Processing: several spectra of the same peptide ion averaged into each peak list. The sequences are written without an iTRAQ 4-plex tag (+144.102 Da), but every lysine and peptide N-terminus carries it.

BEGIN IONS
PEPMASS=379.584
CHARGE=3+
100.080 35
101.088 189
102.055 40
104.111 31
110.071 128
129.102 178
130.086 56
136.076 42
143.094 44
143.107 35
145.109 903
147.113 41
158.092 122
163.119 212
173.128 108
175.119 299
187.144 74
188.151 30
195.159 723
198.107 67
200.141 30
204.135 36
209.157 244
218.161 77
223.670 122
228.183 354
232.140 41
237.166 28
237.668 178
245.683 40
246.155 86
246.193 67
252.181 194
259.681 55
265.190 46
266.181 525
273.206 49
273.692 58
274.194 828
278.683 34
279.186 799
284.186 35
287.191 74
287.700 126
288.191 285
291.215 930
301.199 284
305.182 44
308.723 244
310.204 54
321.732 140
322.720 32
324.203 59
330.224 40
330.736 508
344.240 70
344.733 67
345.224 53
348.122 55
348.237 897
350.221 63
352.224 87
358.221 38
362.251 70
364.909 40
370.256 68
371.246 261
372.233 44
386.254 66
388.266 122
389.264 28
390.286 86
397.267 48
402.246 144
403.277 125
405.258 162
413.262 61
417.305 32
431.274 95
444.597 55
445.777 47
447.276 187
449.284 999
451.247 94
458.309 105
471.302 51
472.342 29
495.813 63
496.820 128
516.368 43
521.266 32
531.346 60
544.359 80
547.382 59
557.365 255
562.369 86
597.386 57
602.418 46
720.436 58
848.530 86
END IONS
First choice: KGTITGK (99%)
Modified residues: only the fixed ones; Formula: C42[13C]9H93N12[15N]3O13; Bonds covered: 6 of 6; From protein: Elongation factor G, chloroplastic (CPEFG, Q9SI75); Residues: 333-339; Residues whose order the peaks leave open: none
Marked peaks: y1 = 291.215; y2 = 348.237; y3 = 449.284; y4 = 562.369; y6 = 720.436; b1 = 417.305; b1(2+) = 209.157; b2(2+) = 237.668; b3(2+) = 288.191; b4(2+) = 344.733; y1-18 = 273.206; y2-18 = 330.224; y3-18 = 431.274; y4-18 = 544.359; b3-18 = 557.365; b3-18(2+) = 279.186; b5-18(2+) = 386.254; a3 = 547.382; cleaved tag = 145.109

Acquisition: The sample material stems from Arabidopsis thaliana. The technique used to fragment the peptides was HCD.